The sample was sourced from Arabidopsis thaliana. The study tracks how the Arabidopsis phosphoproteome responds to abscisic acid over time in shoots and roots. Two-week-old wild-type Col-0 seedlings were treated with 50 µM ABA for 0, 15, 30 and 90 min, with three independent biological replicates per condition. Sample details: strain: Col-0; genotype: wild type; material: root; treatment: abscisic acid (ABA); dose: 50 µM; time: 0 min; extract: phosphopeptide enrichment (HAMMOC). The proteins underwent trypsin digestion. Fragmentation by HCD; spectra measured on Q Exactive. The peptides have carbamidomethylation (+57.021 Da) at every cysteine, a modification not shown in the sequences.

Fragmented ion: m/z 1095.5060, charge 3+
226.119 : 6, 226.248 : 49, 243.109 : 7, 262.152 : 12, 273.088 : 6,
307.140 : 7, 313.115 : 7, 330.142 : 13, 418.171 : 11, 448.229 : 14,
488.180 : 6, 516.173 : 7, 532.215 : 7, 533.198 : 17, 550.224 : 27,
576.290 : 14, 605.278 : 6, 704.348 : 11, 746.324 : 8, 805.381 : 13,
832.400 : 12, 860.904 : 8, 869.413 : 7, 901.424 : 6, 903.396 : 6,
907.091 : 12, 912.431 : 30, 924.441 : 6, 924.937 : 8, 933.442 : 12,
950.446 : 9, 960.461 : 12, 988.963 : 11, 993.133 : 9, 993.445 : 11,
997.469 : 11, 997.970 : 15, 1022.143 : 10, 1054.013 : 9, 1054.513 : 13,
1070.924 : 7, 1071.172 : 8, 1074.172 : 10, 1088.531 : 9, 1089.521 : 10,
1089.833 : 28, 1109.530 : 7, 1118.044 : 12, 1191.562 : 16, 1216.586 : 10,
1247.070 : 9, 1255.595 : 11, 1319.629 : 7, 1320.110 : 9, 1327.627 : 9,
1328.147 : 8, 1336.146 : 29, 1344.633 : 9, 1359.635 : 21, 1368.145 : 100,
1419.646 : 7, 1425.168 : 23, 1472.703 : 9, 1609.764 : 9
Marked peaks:
  262.15 y2
  448.23 y3
  576.29 y4
  704.35 y5
  832.40 y6
  960.46 y7
  1088.53 y8
  1216.59 y9
  1344.63 y10
  1472.70 y11
  1609.76 y12
  805.38 y12++
  869.41 y13++
  933.44 y14++
  997.47 y15++
  1054.01 y16++
  1118.04 y17++
  1191.56 y18++
  1255.60 y19++
  1319.63 y20++
  1368.15 y21++
  1425.17 y22++
  993.13 y23+++
  1022.14 y24+++
  550.22 b5
  903.40 b8
  1419.65 b12
  1327.63 y10-NH3
  860.90 y13-NH3++
  924.44 y14-H2O++
  924.94 y14-NH3++
  988.96 y15-NH3++
  1109.53 y17-NH3++
  1247.07 y19-NH3++
  1336.15 y21-CH4SO++
  1359.64 y21-NH3++
  418.17 b4-H2O
  532.22 b5-H2O
  533.20 b5-NH3
  1074.17 prec-CH4SO+++
  1089.83 prec-NH3+++
  226.12 internal PQ
  243.11 internal QN
  330.14 internal SQN
  997.97 y15++ 13C
  1054.51 y16++ 13C
Hits: {"GYSQNPQQM[Oxidation]QLQQQHQQQQQQQQWSR": "99%"}
Formula: C135H206N48O47S | Monoisotopic mass: 3283.4926 Da | Share of listed intensity explained: 76% | Cleavages seen: 23 of 25 | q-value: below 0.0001 | Protein: DEAD-box ATP-dependent RNA helicase 12 (RH12, Q9M2E0) | Residues: 43-68 | Species: Arabidopsis thaliana | Residues whose order the peaks leave open: G1-Y2, S25-R26